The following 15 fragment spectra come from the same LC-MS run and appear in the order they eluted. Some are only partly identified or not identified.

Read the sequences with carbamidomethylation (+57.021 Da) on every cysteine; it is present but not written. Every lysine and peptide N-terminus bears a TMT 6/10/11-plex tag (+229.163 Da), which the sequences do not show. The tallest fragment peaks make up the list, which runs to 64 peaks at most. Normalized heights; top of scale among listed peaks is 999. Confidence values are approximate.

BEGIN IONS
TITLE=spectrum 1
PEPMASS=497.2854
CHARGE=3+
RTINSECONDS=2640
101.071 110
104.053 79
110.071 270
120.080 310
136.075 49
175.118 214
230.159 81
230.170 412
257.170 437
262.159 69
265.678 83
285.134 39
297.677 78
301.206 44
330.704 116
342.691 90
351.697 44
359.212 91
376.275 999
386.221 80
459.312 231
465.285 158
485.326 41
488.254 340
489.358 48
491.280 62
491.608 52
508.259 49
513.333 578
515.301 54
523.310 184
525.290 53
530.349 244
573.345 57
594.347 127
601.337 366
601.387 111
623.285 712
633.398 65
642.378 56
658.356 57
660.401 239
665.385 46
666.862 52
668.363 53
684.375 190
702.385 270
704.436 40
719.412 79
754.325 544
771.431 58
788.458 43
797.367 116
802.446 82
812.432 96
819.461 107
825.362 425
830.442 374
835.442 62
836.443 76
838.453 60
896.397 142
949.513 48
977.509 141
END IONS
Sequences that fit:
  EELTQFHK, almost certain, 99%
Error: +0.1 ppm; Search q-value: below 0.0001; Source protein: NADPH--cytochrome P450 reductase (POR, A0ABI7WFJ3)
Fragment matches: 101.071 -> immonium Q, 110.071 -> immonium H, 120.080 -> immonium F, 230.170 -> cleaved tag, 257.170 -> y(2)^2, 285.134 -> internal-FH, 330.704 -> y(3)^2, 359.212 -> b(1), 376.275 -> y(1), 386.221 -> y(4)-NH3^2, 488.254 -> b(2), 491.280 -> prec-H2O^3, 491.608 -> prec-NH3^3, 513.333 -> y(2), 573.345 -> a(3), 601.337 -> b(3), 660.401 -> y(3), 684.375 -> b(4)-H2O, 702.385 -> b(4), 771.431 -> y(4)-NH3, 788.458 -> y(4), 802.446 -> a(5), 812.432 -> b(5)-H2O, 830.442 -> b(5), 949.513 -> a(6), 977.509 -> b(6)

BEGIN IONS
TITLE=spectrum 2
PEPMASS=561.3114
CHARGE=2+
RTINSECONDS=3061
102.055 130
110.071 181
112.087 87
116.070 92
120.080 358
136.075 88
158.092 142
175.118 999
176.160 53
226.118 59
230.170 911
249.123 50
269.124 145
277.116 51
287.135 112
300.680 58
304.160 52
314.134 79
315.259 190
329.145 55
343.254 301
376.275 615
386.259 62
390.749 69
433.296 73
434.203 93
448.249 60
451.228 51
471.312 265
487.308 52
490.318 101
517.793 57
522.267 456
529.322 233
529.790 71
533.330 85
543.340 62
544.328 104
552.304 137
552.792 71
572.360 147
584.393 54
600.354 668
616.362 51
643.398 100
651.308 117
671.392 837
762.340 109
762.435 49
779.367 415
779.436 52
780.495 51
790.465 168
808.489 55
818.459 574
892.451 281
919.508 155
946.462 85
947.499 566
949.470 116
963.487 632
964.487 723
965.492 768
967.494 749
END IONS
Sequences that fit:
  LQEAFER, almost certain, 99%
Error: +0.3 ppm; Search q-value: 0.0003; Source protein: 55 kDa erythrocyte membrane protein (MPP1, A0ABI7VTB0)
Fragment matches: 102.055 -> immonium E, 112.087 -> immonium R-NH3, 120.080 -> immonium F, 158.092 -> y(1)-NH3, 175.118 -> y(1), 230.170 -> cleaved tag, 249.123 -> internal-FE-CO, 277.116 -> internal-FE, 287.135 -> y(2)-NH3, 304.160 -> y(2), 315.259 -> a(1), 329.145 -> internal-QEA, 343.254 -> b(1), 434.203 -> y(3)-NH3, 451.228 -> y(3), 471.312 -> b(2), 522.267 -> y(4), 552.304 -> prec-H2O^2, 552.792 -> prec-NH3^2, 572.360 -> a(3), 600.354 -> b(3), 643.398 -> a(4), 651.308 -> y(5), 671.392 -> b(4), 762.340 -> y(6)-NH3, 779.367 -> y(6), 790.465 -> a(5), 818.459 -> b(5), 919.508 -> a(6), 947.499 -> b(6)

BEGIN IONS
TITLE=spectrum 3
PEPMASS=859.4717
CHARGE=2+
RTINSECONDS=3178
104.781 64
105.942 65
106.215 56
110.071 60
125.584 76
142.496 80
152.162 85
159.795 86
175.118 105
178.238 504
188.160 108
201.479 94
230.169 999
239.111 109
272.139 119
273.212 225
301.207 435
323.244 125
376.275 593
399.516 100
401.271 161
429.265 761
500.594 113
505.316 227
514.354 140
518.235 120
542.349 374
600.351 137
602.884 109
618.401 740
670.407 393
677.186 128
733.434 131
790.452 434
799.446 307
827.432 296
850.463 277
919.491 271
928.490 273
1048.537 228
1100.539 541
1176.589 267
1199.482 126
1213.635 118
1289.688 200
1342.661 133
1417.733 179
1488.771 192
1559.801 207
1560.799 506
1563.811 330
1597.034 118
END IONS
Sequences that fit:
  AQLQEEGDLEK, almost certain, 99%
Error: -0.7 ppm; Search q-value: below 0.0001; Source protein: Cytochrome P450 family 4 subfamily A member 11 (CYP4A11, A0ABI7ZPL5)
Fragment matches: 230.169 -> cleaved tag, 273.212 -> a(1), 301.207 -> b(1), 376.275 -> y(1), 401.271 -> a(2), 429.265 -> b(2), 505.316 -> y(2), 514.354 -> a(3), 542.349 -> b(3), 618.401 -> y(3), 670.407 -> b(4), 733.434 -> y(4), 790.452 -> y(5), 799.446 -> b(5), 850.463 -> prec-H2O^2, 919.491 -> y(6), 928.490 -> b(6), 1048.537 -> y(7), 1100.539 -> b(8), 1176.589 -> y(8), 1342.661 -> b(10), 1417.733 -> y(10)

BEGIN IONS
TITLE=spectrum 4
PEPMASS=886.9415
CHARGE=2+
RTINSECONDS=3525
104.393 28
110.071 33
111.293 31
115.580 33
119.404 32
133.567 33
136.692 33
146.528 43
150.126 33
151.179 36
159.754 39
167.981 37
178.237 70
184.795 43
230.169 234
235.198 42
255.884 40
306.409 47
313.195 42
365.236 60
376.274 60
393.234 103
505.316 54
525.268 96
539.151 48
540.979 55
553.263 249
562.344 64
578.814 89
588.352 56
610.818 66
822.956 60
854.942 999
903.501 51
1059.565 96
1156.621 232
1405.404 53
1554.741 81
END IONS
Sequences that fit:
  YCPPLCTM(ox)EK, highly likely, 90%
Error: -1.6 ppm; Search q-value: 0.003; Source protein: Acyl-CoA dehydrogenase family member 8 (ACAD8, A0ABI7XAX1)
Fragment matches: 230.169 -> cleaved tag, 365.236 -> a(1), 376.274 -> y(1), 393.234 -> b(1), 505.316 -> y(2), 525.268 -> a(2), 553.263 -> b(2), 578.814 -> y(8)-CH4SO^2, 588.352 -> y(3)-CH4SO, 610.818 -> y(8)^2, 854.942 -> prec-CH4SO^2, 1059.565 -> y(7)-CH4SO, 1156.621 -> y(8)-CH4SO

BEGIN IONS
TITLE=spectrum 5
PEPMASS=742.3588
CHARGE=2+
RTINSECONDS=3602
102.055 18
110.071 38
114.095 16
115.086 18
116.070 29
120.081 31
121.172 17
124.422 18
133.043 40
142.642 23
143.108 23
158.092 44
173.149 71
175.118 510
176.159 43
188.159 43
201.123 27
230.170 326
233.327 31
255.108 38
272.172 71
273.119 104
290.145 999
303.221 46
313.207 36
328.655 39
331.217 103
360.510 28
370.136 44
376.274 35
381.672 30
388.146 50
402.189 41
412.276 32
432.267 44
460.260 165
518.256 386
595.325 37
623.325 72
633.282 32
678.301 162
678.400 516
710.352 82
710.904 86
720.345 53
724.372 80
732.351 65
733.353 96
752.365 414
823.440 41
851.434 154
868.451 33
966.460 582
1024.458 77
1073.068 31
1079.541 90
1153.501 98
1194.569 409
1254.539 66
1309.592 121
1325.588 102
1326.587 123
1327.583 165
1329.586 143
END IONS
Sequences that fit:
  TEYEVDLDDR, almost certain, 99%
Error: -0.7 ppm; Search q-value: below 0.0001
Fragment matches: 102.055 -> immonium E, 158.092 -> y(1)-NH3, 175.118 -> y(1), 230.170 -> cleaved tag, 273.119 -> y(2)-NH3, 290.145 -> y(2), 303.221 -> a(1), 331.217 -> b(1), 388.146 -> y(3)-NH3, 432.267 -> a(2), 460.260 -> b(2), 518.256 -> y(4), 595.325 -> a(3), 623.325 -> b(3), 633.282 -> y(5), 724.372 -> a(4), 732.351 -> y(6), 733.353 -> prec-H2O^2, 752.365 -> b(4), 823.440 -> a(5), 851.434 -> b(5), 966.460 -> b(6), 1024.458 -> y(8), 1079.541 -> b(7), 1153.501 -> y(9), 1194.569 -> b(8), 1309.592 -> b(9)

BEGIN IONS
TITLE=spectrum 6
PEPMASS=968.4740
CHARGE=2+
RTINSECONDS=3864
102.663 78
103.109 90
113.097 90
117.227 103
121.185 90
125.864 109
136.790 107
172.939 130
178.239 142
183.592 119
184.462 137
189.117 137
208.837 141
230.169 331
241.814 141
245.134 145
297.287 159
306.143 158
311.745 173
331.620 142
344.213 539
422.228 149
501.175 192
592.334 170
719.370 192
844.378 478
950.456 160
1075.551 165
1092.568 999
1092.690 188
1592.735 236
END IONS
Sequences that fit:
  NPCQDPYILTSENR, about even, 60%
Fragment matches: 230.169 -> cleaved tag, 344.213 -> b(1), 501.175 -> internal-PCQD, 719.370 -> y(6), 844.378 -> b(5), 1092.568 -> y(9), 1592.735 -> y(13)

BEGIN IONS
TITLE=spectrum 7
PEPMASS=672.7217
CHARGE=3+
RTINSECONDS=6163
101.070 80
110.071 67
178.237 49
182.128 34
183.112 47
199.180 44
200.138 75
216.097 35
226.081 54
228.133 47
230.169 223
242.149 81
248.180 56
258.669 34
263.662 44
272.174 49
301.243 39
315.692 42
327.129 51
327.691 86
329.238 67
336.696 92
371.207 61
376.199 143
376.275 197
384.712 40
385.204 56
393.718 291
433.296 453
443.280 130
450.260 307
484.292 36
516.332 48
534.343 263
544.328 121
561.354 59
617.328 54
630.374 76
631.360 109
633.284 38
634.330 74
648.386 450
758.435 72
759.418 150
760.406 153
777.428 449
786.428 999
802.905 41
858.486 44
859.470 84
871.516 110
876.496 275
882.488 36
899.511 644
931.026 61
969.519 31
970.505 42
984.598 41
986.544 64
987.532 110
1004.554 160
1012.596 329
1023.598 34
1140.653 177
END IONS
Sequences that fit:
  VNTQNLLQVENTGK, almost certain, 99%
Error: +0.8 ppm; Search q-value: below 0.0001; Source protein: Phenazine biosynthesis like protein domain containing (PBLD, A0ABI7ZBV2)
Fragment matches: 101.070 -> immonium Q, 200.138 -> internal-NL-CO, 216.097 -> internal-NT, 228.133 -> internal-NL, 230.169 -> cleaved tag, 242.149 -> internal-LQ, 258.669 -> y(3)-H2O^2, 301.243 -> a(1), 315.692 -> y(4)-H2O^2, 329.238 -> b(1), 376.275 -> y(1), 433.296 -> y(2), 443.280 -> b(2), 516.332 -> a(3), 534.343 -> y(3), 544.328 -> b(3), 630.374 -> y(4)-H2O, 631.360 -> y(4)-NH3, 648.386 -> y(4), 758.435 -> a(5), 759.418 -> y(5)-H2O, 760.406 -> y(5)-NH3, 777.428 -> y(5), 786.428 -> b(5), 858.486 -> y(6)-H2O, 859.470 -> y(6)-NH3, 871.516 -> a(6), 876.496 -> y(6), 882.488 -> b(6)-NH3, 899.511 -> b(6), 984.598 -> a(7), 986.544 -> y(7)-H2O, 987.532 -> y(7)-NH3, 1004.554 -> y(7), 1012.596 -> b(7), 1140.653 -> b(8)

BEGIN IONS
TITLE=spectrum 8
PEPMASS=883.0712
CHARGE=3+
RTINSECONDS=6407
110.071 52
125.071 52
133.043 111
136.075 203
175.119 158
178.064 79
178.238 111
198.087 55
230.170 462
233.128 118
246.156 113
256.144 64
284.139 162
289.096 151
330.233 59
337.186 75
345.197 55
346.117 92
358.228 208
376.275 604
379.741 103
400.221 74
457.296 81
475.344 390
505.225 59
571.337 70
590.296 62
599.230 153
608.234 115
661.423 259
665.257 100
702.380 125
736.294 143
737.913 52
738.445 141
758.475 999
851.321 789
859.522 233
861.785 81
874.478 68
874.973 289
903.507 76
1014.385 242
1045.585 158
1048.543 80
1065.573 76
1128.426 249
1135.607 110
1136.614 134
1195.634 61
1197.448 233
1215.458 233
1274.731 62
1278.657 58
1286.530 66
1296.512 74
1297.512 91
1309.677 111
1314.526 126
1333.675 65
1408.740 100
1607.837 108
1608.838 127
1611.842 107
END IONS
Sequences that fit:
  DCCADYNSVCQGETPWVK, almost certain, 99%
Error: -0.0 ppm; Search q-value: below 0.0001; Source protein: Ectonucleotide pyrophosphatase/phosphodiesterase family member 3 (ENPP3, A0ABI7XG65)
Fragment matches: 133.043 -> immonium C(cam), 136.075 -> immonium Y, 230.170 -> cleaved tag, 256.144 -> internal-PW-CO, 284.139 -> internal-PW, 289.096 -> internal-CQ, 345.197 -> b(1), 346.117 -> internal-CQG, 376.275 -> y(1), 379.741 -> y(4)^2, 475.344 -> y(2), 505.225 -> b(2), 661.423 -> y(3), 665.257 -> b(3), 736.294 -> b(4), 758.475 -> y(4), 851.321 -> b(5), 859.522 -> y(5), 1014.385 -> b(6), 1045.585 -> y(7), 1128.426 -> b(7), 1197.448 -> b(8)-H2O, 1215.458 -> b(8), 1286.530 -> a(9), 1296.512 -> b(9)-H2O, 1297.512 -> b(9)-NH3, 1314.526 -> b(9), 1333.675 -> y(9)

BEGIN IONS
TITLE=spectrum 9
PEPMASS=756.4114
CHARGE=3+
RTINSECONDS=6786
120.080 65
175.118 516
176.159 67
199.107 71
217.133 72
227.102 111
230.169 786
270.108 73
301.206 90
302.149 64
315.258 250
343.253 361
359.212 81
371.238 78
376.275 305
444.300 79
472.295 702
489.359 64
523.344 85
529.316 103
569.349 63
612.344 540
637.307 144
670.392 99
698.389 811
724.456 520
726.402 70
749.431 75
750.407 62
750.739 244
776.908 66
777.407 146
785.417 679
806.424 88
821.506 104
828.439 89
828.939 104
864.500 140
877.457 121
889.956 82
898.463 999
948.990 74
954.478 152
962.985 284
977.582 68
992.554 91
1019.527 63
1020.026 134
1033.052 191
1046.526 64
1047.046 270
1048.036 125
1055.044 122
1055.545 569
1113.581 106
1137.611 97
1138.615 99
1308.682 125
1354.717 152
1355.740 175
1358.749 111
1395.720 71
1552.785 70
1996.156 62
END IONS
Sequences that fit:
  IEPEPFGNCLLRPGSPVR, highly likely, 90%
Error: +1.3 ppm; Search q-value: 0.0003; Source protein: Glutathione synthetase (GSS, A0ABI8A7W8)
Fragment matches: 120.080 -> immonium F, 175.118 -> y(1), 199.107 -> internal-EP-CO, 227.102 -> internal-EP, 230.169 -> cleaved tag, 302.149 -> internal-PFG, 315.258 -> a(1), 343.253 -> b(1), 371.238 -> y(3), 444.300 -> a(2), 472.295 -> b(2), 569.349 -> b(3), 612.344 -> y(6), 670.392 -> a(4), 698.389 -> b(4), 750.407 -> prec-H2O^3, 750.739 -> prec-NH3^3, 776.908 -> y(14)-NH3^2, 785.417 -> y(14)^2, 828.439 -> b(12)^2, 828.939 -> b(12)^2+i, 864.500 -> y(8)-NH3, 889.956 -> y(16)-NH3^2, 898.463 -> y(16)^2, 948.990 -> b(15)^2, 954.478 -> y(17)-NH3^2, 962.985 -> y(17)^2, 977.582 -> y(9)-NH3, 1047.046 -> b(17)^2, 1113.581 -> b(8), 1137.611 -> y(10)-NH3, 1138.615 -> y(10)-NH3+i, 1308.682 -> y(12)-NH3, 1552.785 -> y(14)-NH3

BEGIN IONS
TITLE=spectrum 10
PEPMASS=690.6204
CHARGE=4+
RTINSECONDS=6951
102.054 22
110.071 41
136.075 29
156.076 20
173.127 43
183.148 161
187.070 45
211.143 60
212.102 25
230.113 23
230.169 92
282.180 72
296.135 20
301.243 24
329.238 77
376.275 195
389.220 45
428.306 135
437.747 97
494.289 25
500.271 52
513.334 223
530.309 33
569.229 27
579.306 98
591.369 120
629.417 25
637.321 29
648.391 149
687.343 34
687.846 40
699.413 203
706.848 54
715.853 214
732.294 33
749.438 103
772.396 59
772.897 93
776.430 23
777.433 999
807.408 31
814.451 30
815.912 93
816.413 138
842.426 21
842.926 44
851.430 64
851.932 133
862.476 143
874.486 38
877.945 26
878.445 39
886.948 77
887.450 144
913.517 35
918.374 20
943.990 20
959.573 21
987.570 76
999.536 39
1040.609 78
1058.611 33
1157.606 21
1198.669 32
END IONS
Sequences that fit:
  VVYGEPIAASLGTDGTHYWHK, almost certain, 99%
Error: +1.5 ppm; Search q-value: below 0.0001; Source protein: Amidohydrolase-related domain-containing protein (DPYS, A0ABI7YJM2)
Fragment matches: 102.054 -> immonium E, 110.071 -> immonium H, 136.075 -> immonium Y, 183.148 -> internal-PI-CO, 187.070 -> internal-GE, 211.143 -> internal-PI, 212.102 -> internal-AAS-H2O, 230.113 -> internal-AAS, 230.169 -> cleaved tag, 282.180 -> internal-PIA, 296.135 -> internal-GTH, 301.243 -> a(1), 329.238 -> b(1), 376.275 -> y(1), 428.306 -> b(2), 500.271 -> y(5)^2, 513.334 -> y(2), 579.306 -> y(7)^2, 591.369 -> b(3), 648.391 -> b(4), 687.343 -> y(9)^2, 687.846 -> y(9)^2+i, 699.413 -> y(3), 706.848 -> y(10)-H2O^2, 715.853 -> y(10)^2, 749.438 -> a(5), 772.396 -> y(11)^2, 772.897 -> y(11)^2+i, 777.433 -> b(5), 815.912 -> y(12)^2, 816.413 -> y(12)^2+i, 842.426 -> y(13)-H2O^2, 851.430 -> y(13)^2, 862.476 -> y(4), 874.486 -> b(6), 877.945 -> y(14)-H2O^2, 878.445 -> y(14)-H2O^2+i, 886.948 -> y(14)^2, 887.450 -> y(14)^2+i, 959.573 -> a(7), 987.570 -> b(7), 999.536 -> y(5), 1058.611 -> b(8), 1157.606 -> y(7), 1198.669 -> b(10)-H2O

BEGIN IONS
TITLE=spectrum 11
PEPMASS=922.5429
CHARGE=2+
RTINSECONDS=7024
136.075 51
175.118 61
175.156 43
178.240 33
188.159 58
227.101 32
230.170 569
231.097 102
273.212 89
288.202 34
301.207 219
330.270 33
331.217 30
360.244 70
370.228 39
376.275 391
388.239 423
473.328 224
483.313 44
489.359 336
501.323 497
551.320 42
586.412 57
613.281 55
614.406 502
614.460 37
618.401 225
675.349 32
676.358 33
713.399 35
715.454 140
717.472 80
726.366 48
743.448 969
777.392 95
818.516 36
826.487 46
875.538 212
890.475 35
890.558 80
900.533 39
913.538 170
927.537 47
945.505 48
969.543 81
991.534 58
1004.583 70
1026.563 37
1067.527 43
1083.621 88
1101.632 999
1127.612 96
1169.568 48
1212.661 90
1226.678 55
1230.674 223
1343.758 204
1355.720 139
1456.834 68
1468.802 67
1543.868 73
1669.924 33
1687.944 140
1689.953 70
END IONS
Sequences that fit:
  ASILEPEGTVEIK, almost certain, 99%
Error: +0.2 ppm; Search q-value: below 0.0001; Source protein: acetyl-CoA carboxylase (ACACB, A0ABI8AE72)
Fragment matches: 227.101 -> internal-EP, 230.170 -> cleaved tag, 273.212 -> a(1), 301.207 -> b(1), 360.244 -> a(2), 370.228 -> b(2)-H2O, 376.275 -> y(1), 388.239 -> b(2), 473.328 -> a(3), 483.313 -> b(3)-H2O, 489.359 -> y(2), 501.323 -> b(3), 551.320 -> y(8)^2, 586.412 -> a(4), 613.281 -> internal-PEGTVE, 614.406 -> b(4), 618.401 -> y(3), 715.454 -> a(5), 717.472 -> y(4), 743.448 -> b(5), 818.516 -> y(5), 875.538 -> y(6), 913.538 -> prec-H2O^2, 969.543 -> b(7), 1004.583 -> y(7), 1026.563 -> b(8), 1083.621 -> y(8)-H2O, 1101.632 -> y(8), 1127.612 -> b(9), 1212.661 -> y(9)-H2O, 1226.678 -> b(10), 1230.674 -> y(9), 1343.758 -> y(10), 1355.720 -> b(11), 1456.834 -> y(11), 1468.802 -> b(12), 1543.868 -> y(12)

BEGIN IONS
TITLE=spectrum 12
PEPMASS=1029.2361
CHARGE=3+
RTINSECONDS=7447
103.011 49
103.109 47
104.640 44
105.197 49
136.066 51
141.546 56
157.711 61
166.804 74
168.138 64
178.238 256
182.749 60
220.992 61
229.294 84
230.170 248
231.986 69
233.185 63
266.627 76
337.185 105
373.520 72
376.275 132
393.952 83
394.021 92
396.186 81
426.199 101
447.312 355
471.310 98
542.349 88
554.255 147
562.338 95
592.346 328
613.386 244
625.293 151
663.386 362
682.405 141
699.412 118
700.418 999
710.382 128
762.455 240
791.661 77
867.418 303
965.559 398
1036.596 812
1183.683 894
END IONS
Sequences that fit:
  LQAASPPAAPPSGSQALEPGPGLVTDAK, highly likely, 90%
Error: +0.1 ppm; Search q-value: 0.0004; Source protein: cAMP-dependent protein kinase type II-alpha regulatory subunit (PRKAR2A, A0ABI8AAM4)
Fragment matches: 230.170 -> cleaved tag, 337.185 -> internal-PPAA, 376.275 -> y(1), 426.199 -> internal-PPSGS, 447.312 -> y(2), 471.310 -> b(2), 542.349 -> b(3), 554.255 -> internal-PPSGSQ, 562.338 -> y(3), 592.346 -> y(10)^2, 613.386 -> b(4), 663.386 -> y(4), 682.405 -> b(5)-H2O, 700.418 -> b(5), 762.455 -> y(5), 965.559 -> b(8), 1036.596 -> b(9), 1183.683 -> y(10)

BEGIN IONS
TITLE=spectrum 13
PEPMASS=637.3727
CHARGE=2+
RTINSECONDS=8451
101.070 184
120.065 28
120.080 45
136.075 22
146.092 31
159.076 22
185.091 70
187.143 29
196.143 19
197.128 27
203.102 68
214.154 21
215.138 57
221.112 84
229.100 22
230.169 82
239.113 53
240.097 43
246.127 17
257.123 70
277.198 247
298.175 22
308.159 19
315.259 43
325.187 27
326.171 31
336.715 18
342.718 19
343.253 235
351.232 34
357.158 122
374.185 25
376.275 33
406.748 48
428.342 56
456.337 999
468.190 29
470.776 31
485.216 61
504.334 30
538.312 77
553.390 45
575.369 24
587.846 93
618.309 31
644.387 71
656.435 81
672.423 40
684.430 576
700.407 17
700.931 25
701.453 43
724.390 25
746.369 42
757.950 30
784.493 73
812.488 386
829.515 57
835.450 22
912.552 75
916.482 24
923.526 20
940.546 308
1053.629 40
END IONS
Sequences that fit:
  LIPMQQITT, almost certain, 99%
Error: -0.5 ppm; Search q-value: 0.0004; Source protein: Succinyl-CoA:3-ketoacid-coenzyme A transferase (OXCT1, A0ABI7Z214)
Fragment matches: 101.070 -> immonium Q, 120.065 -> y(1), 187.143 -> internal-IT-CO, 197.128 -> internal-IT-H2O, 203.102 -> y(2)-H2O, 215.138 -> internal-IT, 221.112 -> y(2), 229.100 -> internal-PM, 230.169 -> cleaved tag, 257.123 -> internal-QQ, 315.259 -> a(1), 343.253 -> b(1), 357.158 -> internal-PMQ, 428.342 -> a(2), 456.337 -> b(2), 485.216 -> internal-PMQQ, 553.390 -> b(3), 656.435 -> a(4), 684.430 -> b(4), 784.493 -> a(5), 812.488 -> b(5), 912.552 -> a(6), 923.526 -> b(6)-NH3, 940.546 -> b(6), 1053.629 -> b(7)

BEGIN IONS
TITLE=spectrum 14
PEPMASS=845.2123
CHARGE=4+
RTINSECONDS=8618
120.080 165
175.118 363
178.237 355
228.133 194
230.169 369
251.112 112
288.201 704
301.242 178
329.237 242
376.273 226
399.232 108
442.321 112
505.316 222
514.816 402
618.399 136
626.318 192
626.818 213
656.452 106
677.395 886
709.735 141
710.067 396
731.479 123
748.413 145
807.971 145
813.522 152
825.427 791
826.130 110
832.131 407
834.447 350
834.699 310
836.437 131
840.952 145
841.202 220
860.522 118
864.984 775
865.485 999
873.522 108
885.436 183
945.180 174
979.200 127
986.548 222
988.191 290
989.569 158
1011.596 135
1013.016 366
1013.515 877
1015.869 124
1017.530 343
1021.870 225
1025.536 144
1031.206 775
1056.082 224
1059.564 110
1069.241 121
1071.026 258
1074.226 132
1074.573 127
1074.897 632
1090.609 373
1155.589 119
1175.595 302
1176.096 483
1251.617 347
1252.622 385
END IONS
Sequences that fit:
  VLTLSERPLDFLDLERPPATPQNEEIR, highly likely, 90%
Error: +0.2 ppm; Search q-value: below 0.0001; Source protein: Mitochondrial fission factor (MFF, A0ABI7ZZE7)
Fragment matches: 120.080 -> immonium F, 175.118 -> y(1), 230.169 -> cleaved tag, 288.201 -> y(2), 301.242 -> a(1), 329.237 -> b(1), 399.232 -> y(3)-H2O, 442.321 -> b(2), 514.816 -> b(7)^2, 626.318 -> y(11)^2, 626.818 -> y(11)^2+i, 656.452 -> b(4), 677.395 -> b(10)^2, 709.735 -> b(16)^3, 825.427 -> y(14)^2, 840.952 -> prec-NH3^4, 841.202 -> prec-NH3^4+i, 864.984 -> b(13)^2, 865.485 -> b(13)^2+i, 885.436 -> y(7), 1011.596 -> b(7)-NH3, 1013.016 -> y(17)^2, 1013.515 -> y(17)^2+i, 1175.595 -> y(20)^2, 1176.096 -> y(20)^2+i, 1251.617 -> y(11), 1252.622 -> y(11)+i

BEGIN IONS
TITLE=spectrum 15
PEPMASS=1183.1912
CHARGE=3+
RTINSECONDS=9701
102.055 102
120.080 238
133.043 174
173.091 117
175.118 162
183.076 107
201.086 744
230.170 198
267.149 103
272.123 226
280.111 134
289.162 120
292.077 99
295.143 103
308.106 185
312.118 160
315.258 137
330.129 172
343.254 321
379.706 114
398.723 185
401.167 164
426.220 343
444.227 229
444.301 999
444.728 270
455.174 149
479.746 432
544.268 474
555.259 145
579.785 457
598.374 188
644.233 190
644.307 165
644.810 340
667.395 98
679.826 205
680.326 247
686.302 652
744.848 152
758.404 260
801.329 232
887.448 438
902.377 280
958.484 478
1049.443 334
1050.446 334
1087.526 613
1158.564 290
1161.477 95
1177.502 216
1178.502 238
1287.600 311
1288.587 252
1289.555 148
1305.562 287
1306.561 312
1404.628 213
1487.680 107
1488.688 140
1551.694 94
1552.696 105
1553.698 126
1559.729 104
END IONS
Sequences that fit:
  LTPGCEAEAEAEAMCFFVQQFTDMEHNR, almost certain, 99%
Error: +0.1 ppm; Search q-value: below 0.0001; Source protein: Fatty acid synthase (FASN, A0ABI7YDG3)
Fragment matches: 102.055 -> immonium E, 120.080 -> immonium F, 133.043 -> immonium C(cam), 173.091 -> internal-EA-CO, 175.118 -> y(1), 183.076 -> internal-EA-H2O, 201.086 -> internal-EA, 230.170 -> cleaved tag, 267.149 -> internal-FF-CO, 272.123 -> internal-AEA, 280.111 -> internal-CF-CO, 289.162 -> y(2), 292.077 -> internal-MC, 295.143 -> internal-FF, 308.106 -> internal-CF, 312.118 -> internal-EAE-H2O, 315.258 -> a(1), 330.129 -> internal-EAE, 343.254 -> b(1), 401.167 -> y(6)^2, 426.220 -> y(3), 444.301 -> b(2), 455.174 -> internal-CFF, 555.259 -> y(4), 598.374 -> b(4), 644.233 -> internal-PGCEAE, 686.302 -> y(5), 758.404 -> b(5), 801.329 -> y(6), 887.448 -> b(6), 902.377 -> y(7), 958.484 -> b(7), 1049.443 -> y(8), 1050.446 -> y(8)+i, 1087.526 -> b(8), 1158.564 -> b(9), 1177.502 -> y(9), 1178.502 -> y(9)+i, 1287.600 -> b(10), 1305.562 -> y(10), 1306.561 -> y(10)+i, 1404.628 -> y(11), 1487.680 -> b(12), 1488.688 -> b(12)+i, 1551.694 -> y(12), 1552.696 -> y(12)+i, 1553.698 -> y(12)+2i

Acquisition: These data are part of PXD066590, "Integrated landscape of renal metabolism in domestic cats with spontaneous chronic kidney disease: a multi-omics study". Species sampled: Felis catus. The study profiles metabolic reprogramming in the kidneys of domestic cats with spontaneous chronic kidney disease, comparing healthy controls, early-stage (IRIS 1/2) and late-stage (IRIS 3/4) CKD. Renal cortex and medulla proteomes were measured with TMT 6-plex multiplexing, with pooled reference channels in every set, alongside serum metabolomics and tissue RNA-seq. Sample details: material: kidney cortex. For digestion, trypsin was used. The data come from Orbitrap Fusion Lumos.